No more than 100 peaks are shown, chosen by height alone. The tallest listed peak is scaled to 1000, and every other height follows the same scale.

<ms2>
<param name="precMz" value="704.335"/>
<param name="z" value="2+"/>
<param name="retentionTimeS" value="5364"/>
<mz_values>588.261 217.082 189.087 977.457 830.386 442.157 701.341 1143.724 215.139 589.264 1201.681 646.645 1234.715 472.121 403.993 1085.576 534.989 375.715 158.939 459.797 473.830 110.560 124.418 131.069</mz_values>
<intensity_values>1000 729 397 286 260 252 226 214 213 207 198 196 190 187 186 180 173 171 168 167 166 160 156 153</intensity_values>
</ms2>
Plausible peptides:
- SELTFELPDNDK [probable]
Formula: C61H94N14O24 | Share of listed intensity explained: 57% | Bond coverage: 5 of 11 | Organism: Sparus aurata | Specificity: one end was not made by the enzyme
Marked peaks:
  189.087 a2
  215.139 int LT
  217.082 b2
  442.157 int PDND
  588.261 y5
  589.264 y5 isotope
  701.341 y6
  830.386 y7
  977.457 y8

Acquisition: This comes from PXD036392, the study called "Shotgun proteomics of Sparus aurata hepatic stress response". The specimen is from Sparus aurata. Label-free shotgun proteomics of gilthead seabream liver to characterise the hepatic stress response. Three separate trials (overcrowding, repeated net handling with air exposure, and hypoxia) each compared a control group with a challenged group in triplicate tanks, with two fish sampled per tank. Conditions of this sample: material: liver; trial: net handling; time: 45 days. The digest was prepared with trypsin. Data acquired on Q Exactive.